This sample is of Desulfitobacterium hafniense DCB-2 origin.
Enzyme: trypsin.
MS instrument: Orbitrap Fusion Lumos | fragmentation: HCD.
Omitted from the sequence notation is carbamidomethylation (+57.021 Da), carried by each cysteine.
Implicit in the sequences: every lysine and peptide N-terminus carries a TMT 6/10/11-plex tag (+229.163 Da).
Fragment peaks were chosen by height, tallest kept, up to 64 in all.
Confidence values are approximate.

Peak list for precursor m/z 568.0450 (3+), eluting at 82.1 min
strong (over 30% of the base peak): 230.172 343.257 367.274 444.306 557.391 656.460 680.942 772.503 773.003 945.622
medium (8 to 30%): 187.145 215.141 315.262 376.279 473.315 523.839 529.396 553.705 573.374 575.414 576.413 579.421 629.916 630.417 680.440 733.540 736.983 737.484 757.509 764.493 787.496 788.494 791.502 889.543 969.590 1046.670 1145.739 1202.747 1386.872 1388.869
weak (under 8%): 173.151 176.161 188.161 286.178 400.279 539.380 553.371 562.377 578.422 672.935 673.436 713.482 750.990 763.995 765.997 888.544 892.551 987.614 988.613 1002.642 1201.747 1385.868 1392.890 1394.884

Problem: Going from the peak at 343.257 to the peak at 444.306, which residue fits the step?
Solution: Gap of 101.049 observed, consistent with residue mass 101.048 for threonine (T).

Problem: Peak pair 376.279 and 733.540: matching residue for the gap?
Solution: Observed difference: 357.261. Matching residue: lysine (K) with a TMT 6/10/11-plex tag. Residue mass: 357.258.

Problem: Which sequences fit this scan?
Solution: LTIVTPDKK
Confidence: confident, 99%

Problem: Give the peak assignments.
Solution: {"187.145": "internal TI-CO", "215.141": "internal TI", "230.172": "tag ion", "315.262": "a1", "343.257": "b1", "367.274": "y2++", "376.279": "y1", "444.306": "b2", "473.315": "y4++", "523.839": "y5++", "529.396": "a3", "539.380": "b3-H2O", "557.391": "b3", "573.374": "y6++", "629.916": "y7++", "630.417": "y7++ 13C", "656.460": "b4", "680.440": "y8++", "680.942": "y8++ 13C", "733.540": "y2", "757.509": "b5", "945.622": "y4", "969.590": "b7", "1046.670": "y5", "1145.739": "y6"}

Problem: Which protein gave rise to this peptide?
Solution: Uncharacterized protein (Dhaf_4653, B8FXP9), residues 188 to 196.

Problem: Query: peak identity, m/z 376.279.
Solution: Identity of m/z 376.279: y1 - the last residue (K), charge 1+.

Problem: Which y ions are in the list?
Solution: y1, y2, y4, y5, y6, y7 and y8.

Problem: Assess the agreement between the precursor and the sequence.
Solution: The theoretical value, m/z 568.0409, yields a relative error of +7.2 ppm.